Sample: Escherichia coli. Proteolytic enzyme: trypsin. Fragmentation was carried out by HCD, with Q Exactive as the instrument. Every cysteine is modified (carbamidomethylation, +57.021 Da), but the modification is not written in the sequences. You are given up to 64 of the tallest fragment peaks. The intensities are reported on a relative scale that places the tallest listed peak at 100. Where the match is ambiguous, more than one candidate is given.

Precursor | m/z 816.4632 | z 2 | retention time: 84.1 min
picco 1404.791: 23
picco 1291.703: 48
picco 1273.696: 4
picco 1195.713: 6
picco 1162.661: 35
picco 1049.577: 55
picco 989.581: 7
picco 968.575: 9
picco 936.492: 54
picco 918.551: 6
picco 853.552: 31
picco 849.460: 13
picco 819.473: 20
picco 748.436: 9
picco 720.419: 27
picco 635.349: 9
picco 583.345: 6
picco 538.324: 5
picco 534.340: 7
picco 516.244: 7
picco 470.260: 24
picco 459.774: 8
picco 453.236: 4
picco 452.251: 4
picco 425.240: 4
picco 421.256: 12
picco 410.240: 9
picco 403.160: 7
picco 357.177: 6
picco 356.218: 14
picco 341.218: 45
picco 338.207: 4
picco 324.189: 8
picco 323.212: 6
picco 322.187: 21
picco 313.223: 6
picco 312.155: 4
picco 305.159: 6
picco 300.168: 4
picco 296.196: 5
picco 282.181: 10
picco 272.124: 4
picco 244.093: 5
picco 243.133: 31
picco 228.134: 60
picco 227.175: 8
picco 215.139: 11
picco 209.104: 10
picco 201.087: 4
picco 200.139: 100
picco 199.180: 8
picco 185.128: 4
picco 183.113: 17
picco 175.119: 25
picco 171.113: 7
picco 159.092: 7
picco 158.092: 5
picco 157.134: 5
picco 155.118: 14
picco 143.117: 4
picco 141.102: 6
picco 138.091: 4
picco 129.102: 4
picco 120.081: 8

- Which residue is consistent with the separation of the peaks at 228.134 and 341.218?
  The gap is 113.084, which matches leucine or isoleucine (L/I), residue mass 113.084.

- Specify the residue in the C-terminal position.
  R (arginine).

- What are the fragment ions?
  * 175.12 = y1
* 322.19 = y2
* 421.26 = y3
* 534.34 = y4
* 720.42 = y5
* 849.46 = y6
* 936.49 = y7
* 1049.58 = y8
* 1162.66 = y9
* 1291.70 = y10
* 1404.79 = y11
* 228.13 = b2
* 341.22 = b3
* 470.26 = b4
* 583.35 = b5
* 158.09 = y1-NH3
* 305.16 = y2-NH3
* 1273.70 = y10-H2O
* 324.19 = b3-NH3
* 452.25 = b4-H2O
* 453.24 = b4-NH3
* 200.14 = a2
* 313.22 = a3
* 199.18 = internal-LL-CO
* 215.14 = internal-LE-CO
* 227.18 = internal-LL
* 243.13 = internal-LE
* 300.17 = internal-WL
* 338.21 = internal-LLE-H2O
* 356.22 = internal-LLE
* 403.16 = internal-SEW
* 516.24 = internal-LSEW
* 120.08 = imm(F)
* 159.09 = imm(W)

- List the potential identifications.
  NLLEILSEWLVFR
ID confidence: high